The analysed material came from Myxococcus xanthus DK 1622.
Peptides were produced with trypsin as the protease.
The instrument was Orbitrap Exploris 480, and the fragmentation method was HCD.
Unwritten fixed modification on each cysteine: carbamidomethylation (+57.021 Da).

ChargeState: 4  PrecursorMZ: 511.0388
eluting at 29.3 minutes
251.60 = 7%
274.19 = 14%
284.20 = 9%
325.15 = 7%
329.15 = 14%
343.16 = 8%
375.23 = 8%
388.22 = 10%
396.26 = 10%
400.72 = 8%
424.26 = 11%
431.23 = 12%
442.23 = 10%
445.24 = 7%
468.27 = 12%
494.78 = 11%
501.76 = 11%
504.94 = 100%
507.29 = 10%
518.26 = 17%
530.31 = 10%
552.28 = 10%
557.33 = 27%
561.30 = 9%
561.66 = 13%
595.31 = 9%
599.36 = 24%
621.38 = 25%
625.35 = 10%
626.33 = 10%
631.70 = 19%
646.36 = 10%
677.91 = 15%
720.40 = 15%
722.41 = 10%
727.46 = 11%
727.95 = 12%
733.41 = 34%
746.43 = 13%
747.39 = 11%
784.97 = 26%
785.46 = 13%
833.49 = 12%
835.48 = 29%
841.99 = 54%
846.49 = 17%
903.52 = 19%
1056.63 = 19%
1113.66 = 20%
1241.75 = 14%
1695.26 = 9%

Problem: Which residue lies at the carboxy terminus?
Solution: Lysine, i.e. K.

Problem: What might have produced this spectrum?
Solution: MNLNDVIKGPLITEKLDK
Confidence: 99%

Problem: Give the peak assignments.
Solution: y15(2+) = 841.99, y6 = 733.41, y10(2+) = 557.33, y14(2+) = 784.97, y11(2+) = 621.38, y16(3+) = 599.36, y10 = 1113.66, y9 = 1056.63, y7 = 846.49, y12(2+) = 677.91, int(NDV) = 329.15, y11 = 1241.75, y15(3+) = 561.66, y13(2+) = 727.46, b12-NH3(2+) = 646.36, int(LNDV) = 442.23, int(IKGP) = 396.26, int(LND) = 343.16

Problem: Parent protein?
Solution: Large ribosomal subunit protein uL23 (rplW, Q1D773), residues 1 to 18.

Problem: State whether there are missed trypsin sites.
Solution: 2, located after K8 and K15.

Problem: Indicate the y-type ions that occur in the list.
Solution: y6, y7, y9, y10, y11, y12, y13, y14, y15 and y16.

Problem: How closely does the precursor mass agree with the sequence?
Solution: Referenced to the computed m/z of 511.0395, the error is -1.4 ppm.